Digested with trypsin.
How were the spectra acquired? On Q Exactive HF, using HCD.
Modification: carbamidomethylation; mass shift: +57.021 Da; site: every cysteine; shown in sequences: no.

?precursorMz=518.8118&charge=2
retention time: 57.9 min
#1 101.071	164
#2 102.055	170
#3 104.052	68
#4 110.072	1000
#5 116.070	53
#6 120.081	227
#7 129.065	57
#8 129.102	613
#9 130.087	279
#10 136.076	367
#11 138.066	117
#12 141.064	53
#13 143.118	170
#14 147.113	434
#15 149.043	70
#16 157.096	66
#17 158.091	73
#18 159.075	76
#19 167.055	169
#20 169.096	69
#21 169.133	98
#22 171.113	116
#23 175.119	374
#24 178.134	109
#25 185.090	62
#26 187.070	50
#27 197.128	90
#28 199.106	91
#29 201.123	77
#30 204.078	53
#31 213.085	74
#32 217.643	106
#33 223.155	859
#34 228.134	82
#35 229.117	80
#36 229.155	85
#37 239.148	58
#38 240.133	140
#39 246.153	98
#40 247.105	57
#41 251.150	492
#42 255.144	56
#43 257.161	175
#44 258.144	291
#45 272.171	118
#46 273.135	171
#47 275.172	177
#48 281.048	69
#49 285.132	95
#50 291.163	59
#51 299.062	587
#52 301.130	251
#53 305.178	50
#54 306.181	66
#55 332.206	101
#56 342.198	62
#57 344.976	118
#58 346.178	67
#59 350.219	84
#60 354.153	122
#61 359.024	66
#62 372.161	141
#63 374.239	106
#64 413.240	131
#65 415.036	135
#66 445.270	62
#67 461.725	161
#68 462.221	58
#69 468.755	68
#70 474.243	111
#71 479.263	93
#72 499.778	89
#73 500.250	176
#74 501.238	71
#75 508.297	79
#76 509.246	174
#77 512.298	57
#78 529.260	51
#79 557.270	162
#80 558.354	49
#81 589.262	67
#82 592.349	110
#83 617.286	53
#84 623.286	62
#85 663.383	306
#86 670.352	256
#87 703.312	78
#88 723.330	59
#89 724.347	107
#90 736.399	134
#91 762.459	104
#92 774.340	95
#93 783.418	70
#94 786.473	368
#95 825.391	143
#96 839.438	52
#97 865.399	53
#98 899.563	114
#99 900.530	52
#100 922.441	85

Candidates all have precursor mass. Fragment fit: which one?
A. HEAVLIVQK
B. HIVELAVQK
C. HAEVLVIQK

Chosen: B (HIVELAVQK). The number of matched b and y ions is 6 for A, 14 for B and 4 for C.

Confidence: 99%
What each peak is: 101.071 = immonium Q; 102.055 = immonium E; 110.072 = immonium H; 129.102 = y1-H2O; 130.087 = y1-NH3; 147.113 = y1; 223.155 = a2; 240.133 = b4²⁺; 251.150 = b2; 257.161 = y2-H2O; 258.144 = y2-NH3; 275.172 = y2; 332.206 = b3-H2O; 350.219 = b3; 374.239 = y3; 413.240 = int(VELA); 445.270 = y4; 479.263 = b4; 558.354 = y5; 592.349 = b5; 663.383 = b6; 762.459 = b7; 786.473 = y7; 899.563 = y8